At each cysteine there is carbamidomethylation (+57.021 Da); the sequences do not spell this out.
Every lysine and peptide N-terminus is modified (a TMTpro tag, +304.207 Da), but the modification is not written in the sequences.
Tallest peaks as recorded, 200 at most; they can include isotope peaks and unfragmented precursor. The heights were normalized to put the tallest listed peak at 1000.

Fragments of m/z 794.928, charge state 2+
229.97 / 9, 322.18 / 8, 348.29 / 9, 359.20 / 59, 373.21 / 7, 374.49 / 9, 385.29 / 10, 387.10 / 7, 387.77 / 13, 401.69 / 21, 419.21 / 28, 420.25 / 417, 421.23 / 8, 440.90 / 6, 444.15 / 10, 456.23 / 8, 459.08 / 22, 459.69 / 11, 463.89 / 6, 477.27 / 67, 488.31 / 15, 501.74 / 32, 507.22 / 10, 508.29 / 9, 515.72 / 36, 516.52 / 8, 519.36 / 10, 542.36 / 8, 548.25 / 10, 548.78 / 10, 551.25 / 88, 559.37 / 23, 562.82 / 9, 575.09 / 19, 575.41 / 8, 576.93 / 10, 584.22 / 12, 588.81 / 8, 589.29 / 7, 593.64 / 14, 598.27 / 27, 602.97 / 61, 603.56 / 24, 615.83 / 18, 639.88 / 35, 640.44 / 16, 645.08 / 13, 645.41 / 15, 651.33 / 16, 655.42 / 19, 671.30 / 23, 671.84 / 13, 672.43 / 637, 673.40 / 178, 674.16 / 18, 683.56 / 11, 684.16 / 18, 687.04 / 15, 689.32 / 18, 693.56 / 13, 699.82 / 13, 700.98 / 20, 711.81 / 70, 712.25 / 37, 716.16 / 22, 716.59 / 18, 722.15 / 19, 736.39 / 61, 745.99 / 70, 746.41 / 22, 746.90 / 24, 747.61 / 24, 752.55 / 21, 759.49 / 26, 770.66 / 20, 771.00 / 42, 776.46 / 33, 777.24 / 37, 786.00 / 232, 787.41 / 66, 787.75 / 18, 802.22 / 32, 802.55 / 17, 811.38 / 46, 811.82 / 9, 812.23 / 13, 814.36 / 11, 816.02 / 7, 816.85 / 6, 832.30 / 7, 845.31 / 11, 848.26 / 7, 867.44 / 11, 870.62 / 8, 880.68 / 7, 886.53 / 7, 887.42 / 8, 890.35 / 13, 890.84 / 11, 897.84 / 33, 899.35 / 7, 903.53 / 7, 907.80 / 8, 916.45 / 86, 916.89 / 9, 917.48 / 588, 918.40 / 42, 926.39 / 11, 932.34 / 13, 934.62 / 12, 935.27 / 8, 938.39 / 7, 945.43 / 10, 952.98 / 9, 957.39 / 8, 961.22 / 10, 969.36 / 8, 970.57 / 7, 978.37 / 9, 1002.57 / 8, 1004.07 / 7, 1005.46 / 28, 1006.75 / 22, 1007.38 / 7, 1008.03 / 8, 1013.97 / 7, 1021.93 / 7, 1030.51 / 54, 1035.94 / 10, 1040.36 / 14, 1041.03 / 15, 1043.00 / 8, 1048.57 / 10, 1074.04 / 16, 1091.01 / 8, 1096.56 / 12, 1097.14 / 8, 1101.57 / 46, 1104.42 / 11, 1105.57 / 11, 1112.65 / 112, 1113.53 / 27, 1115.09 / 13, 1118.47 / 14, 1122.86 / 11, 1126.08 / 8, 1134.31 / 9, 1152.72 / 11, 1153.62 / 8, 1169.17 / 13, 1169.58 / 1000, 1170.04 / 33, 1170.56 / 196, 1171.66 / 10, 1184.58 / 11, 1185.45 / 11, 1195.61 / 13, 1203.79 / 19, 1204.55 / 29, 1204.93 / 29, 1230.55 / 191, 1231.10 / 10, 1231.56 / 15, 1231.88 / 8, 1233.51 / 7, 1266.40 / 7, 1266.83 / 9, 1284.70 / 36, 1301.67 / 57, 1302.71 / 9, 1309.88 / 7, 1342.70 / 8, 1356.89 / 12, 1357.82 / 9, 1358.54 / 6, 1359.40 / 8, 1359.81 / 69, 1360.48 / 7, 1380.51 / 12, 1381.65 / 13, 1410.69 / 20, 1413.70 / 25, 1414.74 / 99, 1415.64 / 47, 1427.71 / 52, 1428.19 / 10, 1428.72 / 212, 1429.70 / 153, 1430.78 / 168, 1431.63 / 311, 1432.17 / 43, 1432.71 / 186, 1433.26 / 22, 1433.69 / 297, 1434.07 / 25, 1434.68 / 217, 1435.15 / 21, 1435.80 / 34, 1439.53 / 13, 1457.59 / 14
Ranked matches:
* DGPVEDLAEAIR	99%
Molecular formula: C62[13C]7H114N16[15N]2O24 | Share of listed intensity explained: 47% | Backbone bonds with an ion: 10 of 11 | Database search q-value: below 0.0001 | Source protein: Putative two-component system response regulator (KY5_2370, A0A291Q762) | Protein positions: 107-118 | Taxon: Streptomyces formicae | Observed mass: 1587.841 Da
Assigned peaks: 359.20 -> y3+, 559.37 -> y5+, 672.43 -> y6+, 787.41 -> y7+, 916.45 -> y8+, 1112.65 -> y10+, 1169.58 -> y11+, 420.25 -> b1+, 477.27 -> b2+, 673.40 -> b4+, 917.48 -> b6+, 1030.51 -> b7+, 1101.57 -> b8+, 1230.55 -> b9+, 1301.67 -> b10+, 1414.74 -> b11+, 786.00 -> precursor-H2O++, 421.23 -> b1+ iso1, 918.40 -> b6+ iso1, 1113.53 -> y10+ iso1, 1302.71 -> b10+ iso1, 1415.64 -> b11+ iso1

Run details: The sample analysed here came from Streptomyces formicae. Conditions of this sample: material: whole-cell biomass; medium: SFM agar; time: 5 days growth. Digestion: trypsin. Acquisition: CID on Orbitrap Eclipse. Fragment masses are of low resolution, good to about 0.5 m/z.